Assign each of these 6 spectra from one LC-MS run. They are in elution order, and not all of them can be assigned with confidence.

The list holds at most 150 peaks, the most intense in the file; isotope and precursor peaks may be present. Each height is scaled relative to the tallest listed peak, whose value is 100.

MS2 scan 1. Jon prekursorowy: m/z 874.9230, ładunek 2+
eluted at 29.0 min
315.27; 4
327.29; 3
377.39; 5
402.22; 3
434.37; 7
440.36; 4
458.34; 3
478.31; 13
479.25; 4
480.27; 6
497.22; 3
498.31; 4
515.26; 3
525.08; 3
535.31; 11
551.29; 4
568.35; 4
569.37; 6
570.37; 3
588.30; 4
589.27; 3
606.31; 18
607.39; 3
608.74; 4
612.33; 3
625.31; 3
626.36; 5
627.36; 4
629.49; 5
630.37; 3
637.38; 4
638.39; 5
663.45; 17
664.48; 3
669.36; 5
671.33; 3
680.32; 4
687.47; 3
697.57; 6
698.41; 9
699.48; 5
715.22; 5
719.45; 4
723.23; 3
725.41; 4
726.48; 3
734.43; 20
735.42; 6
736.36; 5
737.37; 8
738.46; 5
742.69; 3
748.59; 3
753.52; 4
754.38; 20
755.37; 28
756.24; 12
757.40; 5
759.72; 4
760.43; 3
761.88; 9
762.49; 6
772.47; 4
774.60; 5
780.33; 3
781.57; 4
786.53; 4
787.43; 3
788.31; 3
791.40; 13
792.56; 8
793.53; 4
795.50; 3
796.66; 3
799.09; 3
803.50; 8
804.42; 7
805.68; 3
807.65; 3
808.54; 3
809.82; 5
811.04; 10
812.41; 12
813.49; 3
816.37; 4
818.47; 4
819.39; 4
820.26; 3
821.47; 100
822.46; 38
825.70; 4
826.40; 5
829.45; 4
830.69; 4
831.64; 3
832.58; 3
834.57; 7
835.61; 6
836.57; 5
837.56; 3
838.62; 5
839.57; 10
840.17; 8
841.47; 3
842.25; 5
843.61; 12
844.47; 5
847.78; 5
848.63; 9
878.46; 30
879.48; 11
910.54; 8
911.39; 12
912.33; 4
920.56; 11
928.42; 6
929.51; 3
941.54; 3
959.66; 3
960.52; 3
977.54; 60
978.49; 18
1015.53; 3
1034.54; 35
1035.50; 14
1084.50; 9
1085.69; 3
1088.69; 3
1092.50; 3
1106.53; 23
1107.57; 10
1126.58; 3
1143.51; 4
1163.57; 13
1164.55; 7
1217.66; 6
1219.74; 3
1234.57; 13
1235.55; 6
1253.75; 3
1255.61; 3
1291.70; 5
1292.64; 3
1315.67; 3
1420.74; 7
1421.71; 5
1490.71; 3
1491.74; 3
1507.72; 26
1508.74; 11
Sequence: QLSE(cam)QEGVSQQTTTR
Certainty: 50%
Also possible: QLSEQE(cam)GVSQQTTTR - 20%
Neutral mass: 1747.831 Da
Identified fragments for the leading candidate: y4+ 478.31, y5+ +Q 606.31, y6+ +Q 734.43, y7+ +S 821.47, y8+ +V 920.56, y9+ +G 977.54, y10+ +E 1106.53, y11+ +Q 1234.57, y12+ +E(cam) 1420.74, y13+ +S 1507.72, y14++ +L 811.04, b4+ 515.26, b6+ +QE 772.47, b7+ +G 829.45, b8+ +V 928.42, b9+ +S 1015.53, b10+ +Q 1143.51, y5-H2O+ 588.30, y9-NH3+ 960.52, y11-NH3+ 1217.66, y13-NH3+ 1490.71, b4-H2O+ 497.22, b4-NH3+ 498.31, b5-H2O+ 625.31, b5-NH3+ 626.36, b6-H2O+ 754.38, b6-NH3+ 755.37, b7-NH3+ 812.41, b8-H2O+ 910.54, b8-NH3+ 911.39, b10-NH3+ 1126.58, y4+ 13C 479.25, y5+ 13C 607.39, y6+ 13C 735.42, b6-NH3+ 13C 756.24, b7-NH3+ 13C 813.49, y7+ 13C 822.46, b8-NH3+ 13C 912.33, b8+ 13C 929.51, y9+ 13C 978.49, y10+ 13C 1107.57, y11+ 13C 1235.55, y12+ 13C 1421.71, y13+ 13C 1508.74

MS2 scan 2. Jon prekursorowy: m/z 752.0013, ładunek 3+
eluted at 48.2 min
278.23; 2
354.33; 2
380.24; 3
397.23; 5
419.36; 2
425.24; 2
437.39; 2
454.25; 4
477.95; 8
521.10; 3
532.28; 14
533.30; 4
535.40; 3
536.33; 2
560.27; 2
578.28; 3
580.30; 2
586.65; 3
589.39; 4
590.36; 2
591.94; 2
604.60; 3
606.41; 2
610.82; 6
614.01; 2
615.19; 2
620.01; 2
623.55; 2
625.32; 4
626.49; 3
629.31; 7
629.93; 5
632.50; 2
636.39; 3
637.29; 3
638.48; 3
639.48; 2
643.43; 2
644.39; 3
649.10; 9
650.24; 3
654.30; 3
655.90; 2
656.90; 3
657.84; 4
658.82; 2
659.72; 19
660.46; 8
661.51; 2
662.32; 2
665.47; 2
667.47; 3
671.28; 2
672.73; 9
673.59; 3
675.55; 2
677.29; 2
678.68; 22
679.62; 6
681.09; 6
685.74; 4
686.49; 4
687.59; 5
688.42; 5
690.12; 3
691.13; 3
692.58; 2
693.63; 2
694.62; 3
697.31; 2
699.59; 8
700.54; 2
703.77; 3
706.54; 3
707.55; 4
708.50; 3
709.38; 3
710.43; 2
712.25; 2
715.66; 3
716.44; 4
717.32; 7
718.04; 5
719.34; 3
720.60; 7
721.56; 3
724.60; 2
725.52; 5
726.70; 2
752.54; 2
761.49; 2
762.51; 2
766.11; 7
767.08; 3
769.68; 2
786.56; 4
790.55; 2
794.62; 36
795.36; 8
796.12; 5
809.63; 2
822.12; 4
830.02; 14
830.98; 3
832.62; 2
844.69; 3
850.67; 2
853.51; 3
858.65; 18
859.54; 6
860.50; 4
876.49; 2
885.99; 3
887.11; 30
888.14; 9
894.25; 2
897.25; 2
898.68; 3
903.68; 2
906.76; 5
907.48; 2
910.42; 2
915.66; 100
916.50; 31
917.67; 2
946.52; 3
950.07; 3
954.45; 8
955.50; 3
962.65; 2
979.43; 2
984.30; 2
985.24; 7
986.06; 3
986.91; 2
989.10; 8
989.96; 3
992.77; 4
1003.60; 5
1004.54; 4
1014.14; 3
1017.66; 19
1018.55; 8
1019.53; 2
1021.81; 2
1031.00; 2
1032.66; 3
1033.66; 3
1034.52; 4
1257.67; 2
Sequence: GYGFGGGAGC(cam)LSTDTGAH(cam)LNRE
Certainty: 50%
Also possible: GYGFGGGAGC(cam)LSTDTGAHLNRE(cam) - 20%
Neutral mass: 2252.982 Da
Identified fragments for the leading candidate: y8+ 954.45, y8++ 477.95, y11+ +STD 1257.67, y14++ +GC(cam)L 794.62, y15++ +A 830.02, y16++ +G 858.65, y17++ +G 887.11, y18++ +G 915.66, y19++ +F 989.10, y19+++ 659.72, y20++ +G 1017.66, y20+++ 678.68, b4+ 425.24, y20-H2O+++ 672.73, b8-H2O+ 649.10, b8-H2O+ 13C 650.24, y8+ 13C 955.50

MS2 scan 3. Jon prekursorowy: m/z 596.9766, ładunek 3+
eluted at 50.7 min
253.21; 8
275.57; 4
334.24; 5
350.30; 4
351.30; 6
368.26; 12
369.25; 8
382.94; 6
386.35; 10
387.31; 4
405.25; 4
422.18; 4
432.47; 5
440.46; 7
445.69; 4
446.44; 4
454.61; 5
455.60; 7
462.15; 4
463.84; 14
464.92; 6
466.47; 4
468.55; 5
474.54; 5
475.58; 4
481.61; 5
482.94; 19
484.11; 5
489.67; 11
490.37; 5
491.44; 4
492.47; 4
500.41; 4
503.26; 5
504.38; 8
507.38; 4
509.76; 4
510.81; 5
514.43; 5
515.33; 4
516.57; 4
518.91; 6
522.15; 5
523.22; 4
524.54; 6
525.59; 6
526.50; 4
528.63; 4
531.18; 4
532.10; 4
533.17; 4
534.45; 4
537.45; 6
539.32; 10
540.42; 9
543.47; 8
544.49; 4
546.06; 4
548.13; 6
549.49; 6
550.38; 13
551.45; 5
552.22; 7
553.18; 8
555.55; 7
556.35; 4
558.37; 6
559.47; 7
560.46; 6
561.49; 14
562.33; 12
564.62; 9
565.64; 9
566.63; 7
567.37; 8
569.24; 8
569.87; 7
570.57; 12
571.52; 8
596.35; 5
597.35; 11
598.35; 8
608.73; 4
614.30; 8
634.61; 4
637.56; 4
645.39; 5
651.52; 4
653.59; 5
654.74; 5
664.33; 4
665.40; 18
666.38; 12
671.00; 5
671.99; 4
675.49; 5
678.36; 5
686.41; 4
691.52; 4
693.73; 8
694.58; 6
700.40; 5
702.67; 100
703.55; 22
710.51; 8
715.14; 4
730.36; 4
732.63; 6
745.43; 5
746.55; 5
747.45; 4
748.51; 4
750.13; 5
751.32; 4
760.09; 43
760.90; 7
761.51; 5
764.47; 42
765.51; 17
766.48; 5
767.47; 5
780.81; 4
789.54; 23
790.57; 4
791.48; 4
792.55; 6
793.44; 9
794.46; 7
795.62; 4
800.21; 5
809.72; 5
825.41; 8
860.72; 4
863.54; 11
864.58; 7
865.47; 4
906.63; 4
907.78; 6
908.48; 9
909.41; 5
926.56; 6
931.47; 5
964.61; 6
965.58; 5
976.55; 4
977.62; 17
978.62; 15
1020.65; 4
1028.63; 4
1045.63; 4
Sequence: (fo)-NKDPLNDTVVDQFKK
Certainty: 85%
Calculated monoisotopic mass: 1787.9054 Da
Mass error: +1.4 ppm
Bonds covered: 7 of 14
Neutral mass: 1787.908 Da
Identified fragments: y4+ 550.38, y5+ +D 665.40, y6+ +V 764.47, y7+ +V 863.54, y8+ +T 964.61, y8++ 482.94, y12++ 702.67, y13++ +D 760.09, b7+ 825.41, b8++ +T 463.84, b2-H2O+ 253.21, b3-H2O+ 368.26, b8-H2O+ 908.48, y4+ 13C 551.45, y6+ 13C 765.51, y7+ 13C 864.58

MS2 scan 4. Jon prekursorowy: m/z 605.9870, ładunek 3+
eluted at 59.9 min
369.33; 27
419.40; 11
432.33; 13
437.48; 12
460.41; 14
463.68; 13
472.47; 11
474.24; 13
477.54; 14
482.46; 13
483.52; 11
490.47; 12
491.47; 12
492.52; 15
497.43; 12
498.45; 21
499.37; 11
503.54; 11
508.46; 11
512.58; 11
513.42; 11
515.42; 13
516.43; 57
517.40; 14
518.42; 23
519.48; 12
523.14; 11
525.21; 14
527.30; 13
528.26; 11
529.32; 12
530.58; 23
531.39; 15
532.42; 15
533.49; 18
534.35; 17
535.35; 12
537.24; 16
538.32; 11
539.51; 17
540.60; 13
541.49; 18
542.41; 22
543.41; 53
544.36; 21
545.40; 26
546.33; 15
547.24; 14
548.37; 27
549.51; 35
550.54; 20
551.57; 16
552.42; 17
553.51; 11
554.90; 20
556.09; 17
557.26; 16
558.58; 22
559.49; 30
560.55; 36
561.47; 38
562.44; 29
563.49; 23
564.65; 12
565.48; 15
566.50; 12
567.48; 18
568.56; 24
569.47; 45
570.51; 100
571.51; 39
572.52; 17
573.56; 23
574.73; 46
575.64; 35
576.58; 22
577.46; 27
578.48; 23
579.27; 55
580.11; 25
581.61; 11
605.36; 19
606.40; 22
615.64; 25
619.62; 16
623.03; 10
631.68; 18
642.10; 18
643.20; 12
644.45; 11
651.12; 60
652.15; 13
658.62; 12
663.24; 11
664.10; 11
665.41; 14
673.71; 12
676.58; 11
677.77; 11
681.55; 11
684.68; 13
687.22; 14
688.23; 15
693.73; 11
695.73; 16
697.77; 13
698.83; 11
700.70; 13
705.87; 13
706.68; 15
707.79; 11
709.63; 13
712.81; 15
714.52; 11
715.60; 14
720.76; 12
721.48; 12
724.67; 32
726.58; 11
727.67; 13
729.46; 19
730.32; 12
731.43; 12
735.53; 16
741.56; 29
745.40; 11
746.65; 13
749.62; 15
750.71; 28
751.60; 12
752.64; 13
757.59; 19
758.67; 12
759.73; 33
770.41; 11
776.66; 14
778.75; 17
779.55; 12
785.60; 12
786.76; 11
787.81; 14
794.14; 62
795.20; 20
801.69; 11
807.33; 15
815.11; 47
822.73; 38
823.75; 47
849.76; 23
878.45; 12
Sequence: unidentified
Neutral mass: 1814.939 Da

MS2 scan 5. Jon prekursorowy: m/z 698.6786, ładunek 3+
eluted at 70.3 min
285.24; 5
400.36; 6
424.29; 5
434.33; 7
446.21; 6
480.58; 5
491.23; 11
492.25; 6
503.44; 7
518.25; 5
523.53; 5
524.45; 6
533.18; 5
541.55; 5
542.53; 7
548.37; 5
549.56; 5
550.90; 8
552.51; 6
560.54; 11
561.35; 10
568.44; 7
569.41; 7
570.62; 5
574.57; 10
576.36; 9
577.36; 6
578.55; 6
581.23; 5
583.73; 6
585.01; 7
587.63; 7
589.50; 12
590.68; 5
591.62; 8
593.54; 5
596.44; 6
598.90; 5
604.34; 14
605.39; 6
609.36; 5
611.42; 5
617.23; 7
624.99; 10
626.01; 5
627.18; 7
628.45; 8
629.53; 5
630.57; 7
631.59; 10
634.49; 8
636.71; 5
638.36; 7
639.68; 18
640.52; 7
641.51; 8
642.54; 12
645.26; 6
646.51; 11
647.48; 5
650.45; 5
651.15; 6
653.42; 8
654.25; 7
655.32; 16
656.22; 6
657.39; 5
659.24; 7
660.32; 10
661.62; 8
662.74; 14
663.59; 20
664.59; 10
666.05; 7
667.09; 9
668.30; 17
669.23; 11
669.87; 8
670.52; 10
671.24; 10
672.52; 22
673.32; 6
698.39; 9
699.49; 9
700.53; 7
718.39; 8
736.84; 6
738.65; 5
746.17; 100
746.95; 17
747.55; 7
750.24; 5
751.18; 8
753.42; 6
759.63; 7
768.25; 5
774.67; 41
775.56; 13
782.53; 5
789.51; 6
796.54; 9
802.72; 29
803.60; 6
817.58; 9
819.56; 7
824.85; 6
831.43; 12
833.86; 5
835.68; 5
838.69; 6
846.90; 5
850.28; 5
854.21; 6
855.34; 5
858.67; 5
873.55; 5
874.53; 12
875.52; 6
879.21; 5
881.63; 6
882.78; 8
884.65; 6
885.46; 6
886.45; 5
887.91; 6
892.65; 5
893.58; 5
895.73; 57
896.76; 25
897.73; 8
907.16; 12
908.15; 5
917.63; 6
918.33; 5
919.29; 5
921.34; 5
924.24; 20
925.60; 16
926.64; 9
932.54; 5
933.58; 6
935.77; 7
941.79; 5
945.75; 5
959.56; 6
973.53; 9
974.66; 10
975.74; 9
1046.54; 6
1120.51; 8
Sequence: (cam)-SC(cam)WIPDEKEGYLLGEIK
Certainty: 75%
Neutral mass: 2093.014 Da
Identified fragments: y6+ 672.52, y8+ +GY 892.65, y13++ 746.17, y14++ +I 802.72, y15++ +W 895.73, b3+ +(cam)-SC(cam)W 491.23, b4+ +I 604.34, b16++ 974.66, y7-H2O+ 817.58, b4+ 13C 605.39, y6+ 13C 673.32

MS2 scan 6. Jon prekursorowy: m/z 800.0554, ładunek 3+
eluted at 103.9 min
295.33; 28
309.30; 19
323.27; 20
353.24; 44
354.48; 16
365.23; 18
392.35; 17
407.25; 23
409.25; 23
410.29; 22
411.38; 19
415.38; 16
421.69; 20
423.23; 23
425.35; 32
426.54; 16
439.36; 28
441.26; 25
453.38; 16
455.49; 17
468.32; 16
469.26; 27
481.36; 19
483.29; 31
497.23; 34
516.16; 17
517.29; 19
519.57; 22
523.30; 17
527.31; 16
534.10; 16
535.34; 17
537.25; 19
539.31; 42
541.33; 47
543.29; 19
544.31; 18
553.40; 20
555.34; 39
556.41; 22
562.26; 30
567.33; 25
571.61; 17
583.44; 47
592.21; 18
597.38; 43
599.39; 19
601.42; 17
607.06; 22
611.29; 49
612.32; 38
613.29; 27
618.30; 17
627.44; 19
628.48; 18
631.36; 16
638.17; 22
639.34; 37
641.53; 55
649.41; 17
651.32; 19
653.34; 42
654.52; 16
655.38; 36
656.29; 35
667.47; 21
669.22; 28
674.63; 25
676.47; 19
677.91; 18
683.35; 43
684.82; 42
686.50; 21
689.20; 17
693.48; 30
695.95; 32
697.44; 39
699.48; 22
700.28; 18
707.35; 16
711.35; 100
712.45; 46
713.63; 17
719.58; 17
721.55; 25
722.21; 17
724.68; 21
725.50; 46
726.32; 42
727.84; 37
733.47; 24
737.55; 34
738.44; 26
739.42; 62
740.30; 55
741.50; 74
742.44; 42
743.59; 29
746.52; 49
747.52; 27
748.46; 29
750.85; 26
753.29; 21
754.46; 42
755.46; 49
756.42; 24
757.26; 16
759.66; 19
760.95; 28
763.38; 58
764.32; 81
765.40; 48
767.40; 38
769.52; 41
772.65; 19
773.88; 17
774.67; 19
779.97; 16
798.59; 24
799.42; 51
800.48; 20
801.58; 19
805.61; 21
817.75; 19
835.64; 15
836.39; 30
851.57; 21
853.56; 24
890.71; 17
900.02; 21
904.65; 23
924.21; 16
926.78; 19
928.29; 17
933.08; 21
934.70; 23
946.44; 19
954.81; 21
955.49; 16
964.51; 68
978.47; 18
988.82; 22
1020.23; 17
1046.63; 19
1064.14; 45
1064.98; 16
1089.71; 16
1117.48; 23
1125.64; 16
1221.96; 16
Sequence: FADHH(cam)VEGSPFTVKVAGEGSNR
Certainty: 25%
Also possible: FADH(cam)HVEGSPFTVKVAGEGSNR - 5%
Neutral mass: 2397.144 Da
Identified fragments for the leading candidate: y5+ 562.26, y18++ 964.51, b6+ 764.32, b11++ 641.53, b13++ +TV 741.50, b14++ +K 805.61, b16++ +VA 890.71, b6+ 13C 765.40

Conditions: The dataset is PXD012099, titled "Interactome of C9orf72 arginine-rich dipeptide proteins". Species sampled: Drosophila melanogaster. Tandem affinity purification (protein G/streptavidin GSTAP tag, TEV cleavage) of dipeptide proteins from fly heads; trypsin digestion; C8 tip cleanup; nanoLC C18 90 min gradient; LTQ Orbitrap Velos top-15 DDA with CID; Mascot search. Conditions of this sample: material: brain (adult neurons); genotype: elavGS-driven polyPR (90-100 repeats) with GSTAP tag; treatment: bait: polyPR; extract: tandem affinity purification (GSTAP). Digestion enzyme: trypsin. Measured on LTQ Orbitrap Velos (CID). Fragment tolerance: 0.5 m/z.